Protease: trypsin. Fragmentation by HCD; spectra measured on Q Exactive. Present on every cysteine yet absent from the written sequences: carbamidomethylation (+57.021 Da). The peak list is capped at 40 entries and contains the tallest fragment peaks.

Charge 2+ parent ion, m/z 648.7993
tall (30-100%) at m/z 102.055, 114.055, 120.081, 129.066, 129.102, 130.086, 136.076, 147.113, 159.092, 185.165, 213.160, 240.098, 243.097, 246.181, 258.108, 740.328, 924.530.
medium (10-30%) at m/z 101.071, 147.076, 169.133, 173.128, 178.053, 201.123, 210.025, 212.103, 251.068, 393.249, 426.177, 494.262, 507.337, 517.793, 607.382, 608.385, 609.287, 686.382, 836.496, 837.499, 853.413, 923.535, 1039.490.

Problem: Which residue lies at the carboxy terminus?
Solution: That is lysine (K).

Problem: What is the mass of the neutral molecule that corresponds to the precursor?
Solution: (m/z − 1.00728) × 2 = 1295.584 Da.

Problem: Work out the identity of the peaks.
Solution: 101.071 -> imm Q, 102.055 -> a1, 120.081 -> imm F, 129.102 -> y1-H2O, 130.086 -> y1-NH3, 147.113 -> y1, 159.092 -> imm W, 240.098 -> b2-H2O, 258.108 -> b2, 426.177 -> b3-H2O, 494.262 -> y4, 609.287 -> y5, 740.328 -> y6, 853.413 -> y7, 1039.490 -> y8

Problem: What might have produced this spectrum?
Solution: EQWLMDAFEK
Estimated probability: 99%

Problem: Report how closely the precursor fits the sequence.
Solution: Using the theoretical m/z of 648.8001, one obtains an error of -1.2 ppm.

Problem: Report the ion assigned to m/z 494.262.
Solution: Ion y4 is the peak at m/z 494.262: the last 4 residues (AFEK), charge 1+.

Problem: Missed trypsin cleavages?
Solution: It has none.